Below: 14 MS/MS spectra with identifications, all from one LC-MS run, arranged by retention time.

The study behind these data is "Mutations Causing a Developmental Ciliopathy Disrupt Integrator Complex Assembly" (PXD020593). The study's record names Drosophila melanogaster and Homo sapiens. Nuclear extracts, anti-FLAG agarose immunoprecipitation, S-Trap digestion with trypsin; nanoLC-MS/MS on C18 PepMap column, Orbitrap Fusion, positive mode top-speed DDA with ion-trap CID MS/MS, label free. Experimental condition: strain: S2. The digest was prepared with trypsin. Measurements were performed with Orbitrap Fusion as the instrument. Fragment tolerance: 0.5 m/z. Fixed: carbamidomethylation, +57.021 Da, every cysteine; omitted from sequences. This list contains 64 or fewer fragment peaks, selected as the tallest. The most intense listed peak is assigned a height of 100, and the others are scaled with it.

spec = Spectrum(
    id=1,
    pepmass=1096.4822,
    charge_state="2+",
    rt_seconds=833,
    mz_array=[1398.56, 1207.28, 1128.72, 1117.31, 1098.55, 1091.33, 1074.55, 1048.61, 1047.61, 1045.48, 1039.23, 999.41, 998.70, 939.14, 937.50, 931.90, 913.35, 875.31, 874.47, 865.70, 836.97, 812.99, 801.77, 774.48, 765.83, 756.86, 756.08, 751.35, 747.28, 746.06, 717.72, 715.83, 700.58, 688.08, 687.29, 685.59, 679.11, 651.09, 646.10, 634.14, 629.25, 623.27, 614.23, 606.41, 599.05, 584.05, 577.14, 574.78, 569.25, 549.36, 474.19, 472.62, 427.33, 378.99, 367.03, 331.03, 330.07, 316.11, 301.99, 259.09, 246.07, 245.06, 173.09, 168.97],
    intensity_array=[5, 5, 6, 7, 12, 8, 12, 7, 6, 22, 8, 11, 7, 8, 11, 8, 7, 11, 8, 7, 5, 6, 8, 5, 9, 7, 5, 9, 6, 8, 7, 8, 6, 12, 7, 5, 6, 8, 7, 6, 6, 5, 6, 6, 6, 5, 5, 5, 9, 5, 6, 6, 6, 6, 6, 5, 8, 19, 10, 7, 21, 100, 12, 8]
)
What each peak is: y2 = 245.06; y3 = 316.11; b18++ = 874.47; b9-H2O = 913.35; b10 = 1045.48; b11-H2O = 1098.55
ID: KDSNTAENANASATATAEEAPE
Certainty: highly likely, 90%
Calculated mass: 2190.9513 Da

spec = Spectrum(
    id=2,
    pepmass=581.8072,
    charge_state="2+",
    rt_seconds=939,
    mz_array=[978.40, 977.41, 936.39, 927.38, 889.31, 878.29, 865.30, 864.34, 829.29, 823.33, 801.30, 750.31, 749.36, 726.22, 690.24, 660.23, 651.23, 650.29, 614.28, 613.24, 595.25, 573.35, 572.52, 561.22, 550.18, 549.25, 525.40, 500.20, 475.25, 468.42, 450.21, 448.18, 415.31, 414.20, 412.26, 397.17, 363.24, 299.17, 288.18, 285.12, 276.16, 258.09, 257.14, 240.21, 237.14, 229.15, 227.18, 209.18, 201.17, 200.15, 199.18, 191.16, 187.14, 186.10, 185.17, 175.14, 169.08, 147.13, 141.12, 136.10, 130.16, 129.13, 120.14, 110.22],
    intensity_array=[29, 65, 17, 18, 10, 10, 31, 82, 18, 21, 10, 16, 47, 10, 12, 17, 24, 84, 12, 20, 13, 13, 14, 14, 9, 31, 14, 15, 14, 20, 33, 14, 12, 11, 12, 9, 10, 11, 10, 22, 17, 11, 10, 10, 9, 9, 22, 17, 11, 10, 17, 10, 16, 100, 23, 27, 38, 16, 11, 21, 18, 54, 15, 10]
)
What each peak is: b2-NH3 = 169.08; y1 = 175.14; b2 = 186.10; y2-H2O = 258.09; y2 = 276.16; b3 = 299.17; y3 = 363.24; b4-NH3 = 397.17; b4 = 414.20; y4 = 450.21; y5 = 549.25; y5 iso1 = 550.18; y6 = 650.29; y6 iso1 = 651.23; y7 = 749.36; y7 iso1 = 750.31; y8 = 864.34; y8 iso1 = 865.30; y9 = 977.41; y9 iso1 = 978.40
ID: GQLDVTVSSTR
Certainty: almost certain, 99%
Calculated mass: 1161.5990 Da

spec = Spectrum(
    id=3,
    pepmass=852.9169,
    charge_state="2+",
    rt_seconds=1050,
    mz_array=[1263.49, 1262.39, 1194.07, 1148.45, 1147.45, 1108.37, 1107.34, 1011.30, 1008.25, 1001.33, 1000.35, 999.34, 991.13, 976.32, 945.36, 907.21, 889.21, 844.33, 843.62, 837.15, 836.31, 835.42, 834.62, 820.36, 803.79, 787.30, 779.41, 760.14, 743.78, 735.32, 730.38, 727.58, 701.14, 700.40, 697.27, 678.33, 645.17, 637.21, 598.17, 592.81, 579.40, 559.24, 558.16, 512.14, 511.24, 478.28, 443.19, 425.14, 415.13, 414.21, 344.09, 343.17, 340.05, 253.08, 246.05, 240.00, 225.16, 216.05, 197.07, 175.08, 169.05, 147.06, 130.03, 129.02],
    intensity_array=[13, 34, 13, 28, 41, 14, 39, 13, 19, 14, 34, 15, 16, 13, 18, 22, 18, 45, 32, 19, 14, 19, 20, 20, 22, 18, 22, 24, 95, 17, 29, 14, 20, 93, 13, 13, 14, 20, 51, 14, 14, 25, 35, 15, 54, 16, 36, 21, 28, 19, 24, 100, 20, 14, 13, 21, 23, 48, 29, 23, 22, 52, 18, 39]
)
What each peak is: y1-H2O = 129.02; y1 = 147.06; y2 = 246.05; y3 = 343.17; y4 = 414.21; a4 = 415.13; b4-H2O = 425.14; b4 = 443.19; y5 = 511.24; y5 iso1 = 512.14; b5 = 558.16; y6 = 598.17; b6 = 645.17; y7 = 697.27; y13++ = 700.40; b14++ = 730.38; y14++ = 743.78; b7 = 760.14; y15++ = 779.41; p-H2O++ = 843.62; y8 = 844.33; y9 = 945.36; b9 = 1008.25; b10 = 1107.34; b10 iso1 = 1108.37; y11 = 1147.45; y11 iso1 = 1148.45; y12 = 1262.39; y12 iso1 = 1263.49
ID: FASHDSDTFVSPAPVK
Certainty: almost certain, 99%
Calculated mass: 1703.8155 Da

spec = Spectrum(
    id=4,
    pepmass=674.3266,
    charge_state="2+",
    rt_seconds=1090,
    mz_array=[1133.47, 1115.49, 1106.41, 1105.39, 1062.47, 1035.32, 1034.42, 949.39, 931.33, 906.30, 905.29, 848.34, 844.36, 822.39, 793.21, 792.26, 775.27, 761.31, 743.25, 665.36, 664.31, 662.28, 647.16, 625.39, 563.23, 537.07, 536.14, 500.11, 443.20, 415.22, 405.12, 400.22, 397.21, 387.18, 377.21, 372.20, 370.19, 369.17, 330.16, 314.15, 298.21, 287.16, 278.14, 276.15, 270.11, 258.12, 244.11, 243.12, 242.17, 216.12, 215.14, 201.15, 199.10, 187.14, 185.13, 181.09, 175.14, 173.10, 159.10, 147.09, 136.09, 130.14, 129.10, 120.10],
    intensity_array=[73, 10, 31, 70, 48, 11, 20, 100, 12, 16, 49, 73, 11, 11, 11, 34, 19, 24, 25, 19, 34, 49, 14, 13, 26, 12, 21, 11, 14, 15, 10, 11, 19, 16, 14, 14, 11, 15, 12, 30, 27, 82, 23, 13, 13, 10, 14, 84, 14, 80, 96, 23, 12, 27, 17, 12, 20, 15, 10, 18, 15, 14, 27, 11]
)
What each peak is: y1-H2O = 129.10; y1 = 147.09; a2 = 215.14; b2 = 243.12; y2-H2O = 258.12; y2 = 276.15; b3 = 314.15; y3-H2O = 387.18; y3 = 405.12; a4 = 415.22; b4 = 443.20; y4 = 536.14; y5-NH3 = 647.16; y5 = 664.31; y6-NH3 = 775.27; y6 = 792.26; y6 iso1 = 793.21; y7 = 905.29; y7 iso1 = 906.30; y8 = 1034.42; y8 iso1 = 1035.32; y9 = 1105.39; y9 iso1 = 1106.41
ID: LEAELQQMEEK
Certainty: almost certain, 99%
Calculated mass: 1346.6388 Da

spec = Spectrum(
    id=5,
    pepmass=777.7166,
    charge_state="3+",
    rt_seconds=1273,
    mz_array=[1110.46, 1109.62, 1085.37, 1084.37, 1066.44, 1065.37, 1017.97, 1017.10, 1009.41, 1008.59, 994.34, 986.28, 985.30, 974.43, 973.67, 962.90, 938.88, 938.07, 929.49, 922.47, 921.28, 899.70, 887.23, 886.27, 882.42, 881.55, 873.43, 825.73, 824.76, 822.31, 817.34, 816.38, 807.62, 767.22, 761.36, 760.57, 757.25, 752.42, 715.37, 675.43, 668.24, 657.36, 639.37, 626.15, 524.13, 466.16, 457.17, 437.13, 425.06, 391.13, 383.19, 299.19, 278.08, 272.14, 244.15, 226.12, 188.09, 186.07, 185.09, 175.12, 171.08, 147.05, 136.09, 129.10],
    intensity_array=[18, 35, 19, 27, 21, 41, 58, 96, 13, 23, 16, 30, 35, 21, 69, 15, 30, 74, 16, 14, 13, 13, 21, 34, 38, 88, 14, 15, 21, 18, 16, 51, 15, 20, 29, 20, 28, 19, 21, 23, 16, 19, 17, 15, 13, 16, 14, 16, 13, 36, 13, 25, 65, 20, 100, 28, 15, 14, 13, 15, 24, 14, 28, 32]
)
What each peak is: Y immonium = 136.09; b2 = 171.08; y1 = 175.12; b3 = 299.19; b5 = 457.17; y3 = 466.16; y4 = 626.15; y10++ = 675.43; y5 = 757.25; y13++ = 824.76; y14++ = 881.55; y6 = 886.27; y6 iso1 = 887.23; y15++ = 938.07; y16++ = 973.67; y7 = 985.30; y17++ = 1017.10; y8 = 1084.37; y8 iso1 = 1085.37; y19++ = 1109.62
ID: LGQSALLQGNHQVVEMCYQR
Certainty: almost certain, 99%
Calculated mass: 2330.1260 Da

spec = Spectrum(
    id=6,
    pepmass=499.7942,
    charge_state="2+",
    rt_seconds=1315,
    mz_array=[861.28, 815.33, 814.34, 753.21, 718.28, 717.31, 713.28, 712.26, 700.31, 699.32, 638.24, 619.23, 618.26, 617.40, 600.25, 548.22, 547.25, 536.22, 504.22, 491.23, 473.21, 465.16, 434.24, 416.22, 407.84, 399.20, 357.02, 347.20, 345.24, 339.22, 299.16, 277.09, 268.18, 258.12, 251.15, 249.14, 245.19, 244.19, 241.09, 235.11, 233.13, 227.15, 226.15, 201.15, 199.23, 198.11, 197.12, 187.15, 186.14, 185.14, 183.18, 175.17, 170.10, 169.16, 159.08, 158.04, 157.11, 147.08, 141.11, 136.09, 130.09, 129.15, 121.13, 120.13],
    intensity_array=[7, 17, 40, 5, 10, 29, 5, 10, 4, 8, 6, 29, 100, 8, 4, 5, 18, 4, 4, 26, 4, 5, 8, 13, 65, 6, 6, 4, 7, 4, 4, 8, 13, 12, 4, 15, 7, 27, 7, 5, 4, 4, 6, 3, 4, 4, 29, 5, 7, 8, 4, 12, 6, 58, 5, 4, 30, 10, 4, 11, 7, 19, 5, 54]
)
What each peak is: a2 = 157.11; y1 = 175.17; b2 = 185.14; y3 = 345.24; y4-NH3 = 399.20; y8++ = 407.84; y4 = 416.22; b5-H2O = 434.24; y5 = 547.25; y5 iso1 = 548.22; y6-H2O = 600.25; y6 = 618.26; y6 iso1 = 619.23; y7-H2O = 699.32; y7 = 717.31; y7 iso1 = 718.28; y8 = 814.34; y8 iso1 = 815.33
ID: AIPVAMAGLR
Certainty: almost certain, 99%
Calculated mass: 997.5743 Da

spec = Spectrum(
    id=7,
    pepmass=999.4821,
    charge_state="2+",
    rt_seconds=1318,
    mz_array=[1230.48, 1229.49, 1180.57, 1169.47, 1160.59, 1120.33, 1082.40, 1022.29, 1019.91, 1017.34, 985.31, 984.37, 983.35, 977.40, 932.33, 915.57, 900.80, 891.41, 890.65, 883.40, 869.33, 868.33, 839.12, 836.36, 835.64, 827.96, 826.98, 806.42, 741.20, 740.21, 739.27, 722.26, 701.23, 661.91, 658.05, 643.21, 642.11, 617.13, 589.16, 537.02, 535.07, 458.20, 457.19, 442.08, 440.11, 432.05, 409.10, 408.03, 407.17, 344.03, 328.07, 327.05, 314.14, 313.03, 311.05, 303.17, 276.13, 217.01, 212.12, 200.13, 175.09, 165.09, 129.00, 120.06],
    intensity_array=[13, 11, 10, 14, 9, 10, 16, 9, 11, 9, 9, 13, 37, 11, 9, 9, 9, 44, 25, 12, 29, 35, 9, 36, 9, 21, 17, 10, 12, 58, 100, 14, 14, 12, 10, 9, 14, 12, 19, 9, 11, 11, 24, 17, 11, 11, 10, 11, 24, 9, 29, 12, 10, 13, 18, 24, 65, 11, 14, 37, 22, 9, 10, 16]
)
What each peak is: F immonium = 120.06; y1 = 175.09; b2 = 200.13; y2 = 303.17; b3-NH3 = 311.05; b3 = 328.07; b4-H2O = 407.17; y3 = 432.05; y5 = 642.11; y6-NH3 = 722.26; y6 = 739.27; y6 iso1 = 740.21; y14++ = 836.36; y7 = 868.33; y8 = 983.35; y8 iso1 = 984.37; y9 = 1082.40; y10 = 1229.49
ID: AQQPNTEFVDEPPLEQR
Certainty: almost certain, 99%
Calculated mass: 1996.9490 Da

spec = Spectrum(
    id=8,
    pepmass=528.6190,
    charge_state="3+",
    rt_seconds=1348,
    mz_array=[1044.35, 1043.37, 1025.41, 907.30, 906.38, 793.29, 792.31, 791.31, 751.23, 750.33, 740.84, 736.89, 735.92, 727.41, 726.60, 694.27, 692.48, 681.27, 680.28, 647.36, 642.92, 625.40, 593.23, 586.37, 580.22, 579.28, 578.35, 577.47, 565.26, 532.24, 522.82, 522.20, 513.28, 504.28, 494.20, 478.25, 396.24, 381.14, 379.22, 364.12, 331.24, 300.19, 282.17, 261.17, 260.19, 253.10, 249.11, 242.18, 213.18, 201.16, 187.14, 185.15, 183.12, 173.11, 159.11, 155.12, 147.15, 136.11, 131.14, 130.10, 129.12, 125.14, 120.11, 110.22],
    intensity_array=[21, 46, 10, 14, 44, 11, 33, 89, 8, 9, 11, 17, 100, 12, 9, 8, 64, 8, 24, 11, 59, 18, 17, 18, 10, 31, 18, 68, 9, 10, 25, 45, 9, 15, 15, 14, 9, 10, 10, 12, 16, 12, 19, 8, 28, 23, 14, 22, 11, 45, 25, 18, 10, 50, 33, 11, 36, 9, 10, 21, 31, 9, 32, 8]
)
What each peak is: H immonium = 110.22; F immonium = 120.11; y1-H2O = 129.12; y1 = 147.15; a2 = 173.11; b2-H2O = 183.12; b2 = 201.16; y2-H2O = 242.18; y2 = 260.19; b3-H2O = 282.17; b3 = 300.19; y3 = 331.24; y7++ = 396.24; y4 = 478.25; b9-H2O++ = 494.20; a5 or y9-H2O++ = 513.28; y9++ = 522.20; y5 = 579.28; y5 iso1 = 580.22; y10++ = 586.37; y11++ = 642.92; y12++ = 692.48; y6 = 694.27; y13++ = 735.92; y7 = 791.31; y7 iso1 = 792.31; y8 = 906.38; y8 iso1 = 907.30; y9 = 1043.37; y9 iso1 = 1044.35
ID: LSVLQHDPDTFALK
Certainty: almost certain, 99%
Calculated mass: 1582.8355 Da

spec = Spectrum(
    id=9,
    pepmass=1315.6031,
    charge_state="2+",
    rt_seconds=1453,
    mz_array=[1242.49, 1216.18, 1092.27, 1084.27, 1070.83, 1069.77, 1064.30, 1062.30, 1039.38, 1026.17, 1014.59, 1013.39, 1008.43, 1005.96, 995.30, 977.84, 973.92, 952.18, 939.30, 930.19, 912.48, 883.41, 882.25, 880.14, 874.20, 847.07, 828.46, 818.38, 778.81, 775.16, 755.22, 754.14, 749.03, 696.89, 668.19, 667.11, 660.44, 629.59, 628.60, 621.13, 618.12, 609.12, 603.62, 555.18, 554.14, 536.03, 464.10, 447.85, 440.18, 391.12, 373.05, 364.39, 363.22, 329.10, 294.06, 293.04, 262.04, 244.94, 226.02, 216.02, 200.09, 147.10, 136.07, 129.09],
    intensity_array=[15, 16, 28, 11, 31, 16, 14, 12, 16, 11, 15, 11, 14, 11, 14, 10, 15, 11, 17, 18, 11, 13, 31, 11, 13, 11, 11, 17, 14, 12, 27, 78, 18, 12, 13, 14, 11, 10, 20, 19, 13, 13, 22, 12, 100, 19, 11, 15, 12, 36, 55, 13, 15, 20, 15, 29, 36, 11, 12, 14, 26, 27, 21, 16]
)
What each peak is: y1-H2O = 129.09; Y immonium = 136.07; y1 = 147.10; b2 = 200.09; y2-NH3 = 244.94; y2 = 262.04; b3 = 363.22; y3-H2O = 373.05; y3 = 391.12; a4 = 464.10; y4 = 554.14; y4 iso1 = 555.18; b5 = 621.13; y5 = 667.11; b6 = 749.03; y6 = 754.14; y6 iso1 = 755.22; b7 = 880.14; y7 = 882.25; y7 iso1 = 883.41; y8 = 995.30; b8 = 1008.43; y19++ = 1216.18
ID: AQYEEQMQINRDEIQSLYEDK
Certainty: almost certain, 99%
Calculated mass: 2629.1966 Da

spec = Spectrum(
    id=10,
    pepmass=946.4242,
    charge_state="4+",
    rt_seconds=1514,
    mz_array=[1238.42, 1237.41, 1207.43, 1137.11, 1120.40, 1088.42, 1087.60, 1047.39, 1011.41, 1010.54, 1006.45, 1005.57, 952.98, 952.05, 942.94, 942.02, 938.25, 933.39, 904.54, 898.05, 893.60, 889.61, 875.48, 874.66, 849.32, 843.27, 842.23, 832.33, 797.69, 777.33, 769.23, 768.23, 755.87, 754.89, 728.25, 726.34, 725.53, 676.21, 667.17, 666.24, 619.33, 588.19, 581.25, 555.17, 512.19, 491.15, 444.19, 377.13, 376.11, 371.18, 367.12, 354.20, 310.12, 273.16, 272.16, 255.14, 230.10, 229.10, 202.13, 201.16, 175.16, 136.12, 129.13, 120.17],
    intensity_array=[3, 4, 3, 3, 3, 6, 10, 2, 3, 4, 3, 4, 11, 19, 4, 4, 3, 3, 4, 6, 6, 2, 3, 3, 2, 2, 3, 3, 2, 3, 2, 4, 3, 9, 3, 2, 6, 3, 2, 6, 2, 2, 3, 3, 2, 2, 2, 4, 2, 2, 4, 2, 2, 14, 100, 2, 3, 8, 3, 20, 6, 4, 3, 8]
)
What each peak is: F immonium = 120.17; Y immonium = 136.12; y1 = 175.16; a2 = 201.16; b2 = 229.10; y2-NH3 = 255.14; y2 = 272.16; b3 = 376.11; y4 = 444.19; b4 = 491.15; y5 = 581.25; b5-NH3 = 588.19; y6 = 728.25; y13++ = 754.89; y19++ = 1010.54; y21++ = 1087.60; y9 = 1120.40
ID: DIFDNYGEDGLKGGQPGPDGGGQPGAYTYQFHGDPR
Certainty: highly likely, 90%
Calculated mass: 3781.6669 Da

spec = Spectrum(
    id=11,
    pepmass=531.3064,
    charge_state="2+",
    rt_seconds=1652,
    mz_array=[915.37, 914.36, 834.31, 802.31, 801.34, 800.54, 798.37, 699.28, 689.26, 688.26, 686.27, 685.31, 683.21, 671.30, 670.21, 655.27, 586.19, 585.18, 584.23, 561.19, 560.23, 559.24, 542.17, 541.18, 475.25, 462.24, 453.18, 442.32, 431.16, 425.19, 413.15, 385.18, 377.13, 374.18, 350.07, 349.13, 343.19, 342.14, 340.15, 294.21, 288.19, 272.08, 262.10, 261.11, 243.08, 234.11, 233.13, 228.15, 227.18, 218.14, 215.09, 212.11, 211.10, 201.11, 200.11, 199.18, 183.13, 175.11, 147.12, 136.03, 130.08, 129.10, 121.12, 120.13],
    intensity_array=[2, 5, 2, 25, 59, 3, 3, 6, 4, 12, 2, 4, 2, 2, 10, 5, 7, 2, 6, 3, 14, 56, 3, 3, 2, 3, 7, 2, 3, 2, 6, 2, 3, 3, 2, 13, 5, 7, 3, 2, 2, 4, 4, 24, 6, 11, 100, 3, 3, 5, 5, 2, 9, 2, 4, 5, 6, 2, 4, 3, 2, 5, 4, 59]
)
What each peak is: y1-H2O = 129.10; y1 = 147.12; y2 = 218.14; a2 = 233.13; b2-H2O = 243.08; b2 = 261.11; y3 = 349.13; y3 iso1 = 350.07; b3 = 374.18; y4 = 462.24; a4 = 475.25; y5 = 559.24; y5 iso1 = 560.23; y6-H2O = 670.21; y6 = 688.26; y6 iso1 = 689.26; y7 = 801.34; y7 iso1 = 802.31
ID: FILEPLMAK
Certainty: almost certain, 99%
Calculated mass: 1060.5991 Da

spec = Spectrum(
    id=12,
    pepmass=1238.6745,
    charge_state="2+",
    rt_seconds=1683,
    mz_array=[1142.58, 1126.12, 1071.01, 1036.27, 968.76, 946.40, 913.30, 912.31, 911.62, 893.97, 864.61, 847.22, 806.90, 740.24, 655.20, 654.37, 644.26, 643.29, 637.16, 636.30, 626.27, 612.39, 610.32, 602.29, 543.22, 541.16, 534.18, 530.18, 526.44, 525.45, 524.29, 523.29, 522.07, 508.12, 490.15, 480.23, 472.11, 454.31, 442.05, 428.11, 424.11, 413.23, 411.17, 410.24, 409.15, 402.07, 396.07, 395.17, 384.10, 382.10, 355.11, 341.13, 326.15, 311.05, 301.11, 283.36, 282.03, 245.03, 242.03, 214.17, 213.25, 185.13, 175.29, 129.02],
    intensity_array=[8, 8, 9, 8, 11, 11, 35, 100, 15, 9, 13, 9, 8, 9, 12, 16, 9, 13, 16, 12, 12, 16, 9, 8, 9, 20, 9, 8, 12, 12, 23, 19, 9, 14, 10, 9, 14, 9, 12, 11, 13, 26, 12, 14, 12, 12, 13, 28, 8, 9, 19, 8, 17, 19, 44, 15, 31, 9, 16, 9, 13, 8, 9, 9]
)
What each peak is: y1-H2O = 129.02; a2 = 185.13; b2 = 213.25; y3 = 301.11; b3 = 326.15; y4-H2O = 384.10; y4 = 402.07; b4 = 454.31; b5-H2O = 523.29; b5-NH3 = 524.29; y5 = 530.18; b5 = 541.16; a6 or y6-NH3 = 626.27; b6-H2O = 636.30; y6 = 643.29; b6 = 654.37; y7-H2O = 740.24; y9 = 912.31; y9 iso1 = 913.30; b10-H2O = 946.40
ID: VLLQSLPAAAVNSATQPGDLQTPGK
Certainty: highly likely, 90%
Calculated mass: 2475.3333 Da

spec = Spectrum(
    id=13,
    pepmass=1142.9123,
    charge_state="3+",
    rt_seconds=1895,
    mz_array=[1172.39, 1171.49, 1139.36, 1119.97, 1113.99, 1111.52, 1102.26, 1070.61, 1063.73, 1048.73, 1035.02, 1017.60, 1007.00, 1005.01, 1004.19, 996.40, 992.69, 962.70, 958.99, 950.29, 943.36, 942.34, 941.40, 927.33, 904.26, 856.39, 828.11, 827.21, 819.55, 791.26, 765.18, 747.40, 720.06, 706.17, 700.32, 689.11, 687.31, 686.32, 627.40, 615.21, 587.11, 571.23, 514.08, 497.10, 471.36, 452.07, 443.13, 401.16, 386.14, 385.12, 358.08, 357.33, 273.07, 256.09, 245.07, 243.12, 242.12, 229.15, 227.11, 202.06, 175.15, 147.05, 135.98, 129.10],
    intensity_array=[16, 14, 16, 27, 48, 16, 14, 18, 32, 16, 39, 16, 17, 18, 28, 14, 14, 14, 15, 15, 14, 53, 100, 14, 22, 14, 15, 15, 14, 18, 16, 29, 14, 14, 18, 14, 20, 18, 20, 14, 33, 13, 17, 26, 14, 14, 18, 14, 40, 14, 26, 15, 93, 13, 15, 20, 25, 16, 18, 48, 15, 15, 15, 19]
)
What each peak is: y1 = 175.15; b2 = 202.06; a3 = 245.07; b3-NH3 = 256.09; b3 = 273.07; b4 = 386.14; y3 = 401.16; b6 = 627.40; y6 = 686.32; y9 = 941.40; y9 iso1 = 942.34; y19++ = 1035.02; y20++ = 1070.61; y21++ or b21-H2O++ = 1113.99; y22++ = 1171.49
ID: NSALQLDLDDDSASLQSQDIDKLPGTPTSILR
Certainty: almost certain, 99%
Calculated mass: 3425.7162 Da

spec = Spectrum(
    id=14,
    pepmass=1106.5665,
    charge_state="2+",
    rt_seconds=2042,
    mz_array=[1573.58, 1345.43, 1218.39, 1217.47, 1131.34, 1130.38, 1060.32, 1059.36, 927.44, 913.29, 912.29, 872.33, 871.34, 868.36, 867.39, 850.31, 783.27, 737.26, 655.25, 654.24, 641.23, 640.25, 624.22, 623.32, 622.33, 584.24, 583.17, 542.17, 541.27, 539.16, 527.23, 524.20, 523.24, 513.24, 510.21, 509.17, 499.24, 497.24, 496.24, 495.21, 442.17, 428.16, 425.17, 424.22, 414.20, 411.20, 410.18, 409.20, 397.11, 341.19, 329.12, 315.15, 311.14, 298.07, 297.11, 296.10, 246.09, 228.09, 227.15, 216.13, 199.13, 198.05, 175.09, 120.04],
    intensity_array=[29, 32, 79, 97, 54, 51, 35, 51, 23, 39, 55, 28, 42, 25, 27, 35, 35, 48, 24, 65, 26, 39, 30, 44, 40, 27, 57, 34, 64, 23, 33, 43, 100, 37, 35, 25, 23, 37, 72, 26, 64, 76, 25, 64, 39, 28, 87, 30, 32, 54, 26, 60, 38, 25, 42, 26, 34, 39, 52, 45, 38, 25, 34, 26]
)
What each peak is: F immonium = 120.04; y1 = 175.09; a2 = 199.13; b2 = 227.15; y2 = 246.09; b3 = 341.19; y3 = 409.20; a4 = 414.20; b4-H2O = 424.22; b4 = 442.17; y4 = 496.24; a5 = 513.24; b5-H2O = 523.24; b5-H2O iso1 = 524.20; b5 = 541.27; y5 = 583.17; y5 iso1 = 584.24; b6-H2O = 622.33; b6-NH3 = 623.32; b6 = 640.25; y6 = 654.24; y6 iso1 = 655.25; y7 = 783.27; b8 = 867.39; y8 = 912.29; y8 iso1 = 913.29; y17-H2O++ = 927.44; y9 = 1059.36; y9 iso1 = 1060.32; y10 = 1130.38; y11 = 1217.47; y11 iso1 = 1218.39; y12 = 1345.43
ID: ILNTVVNLQSAFEEASSYAR
Certainty: almost certain, 99%
Calculated mass: 2211.1172 Da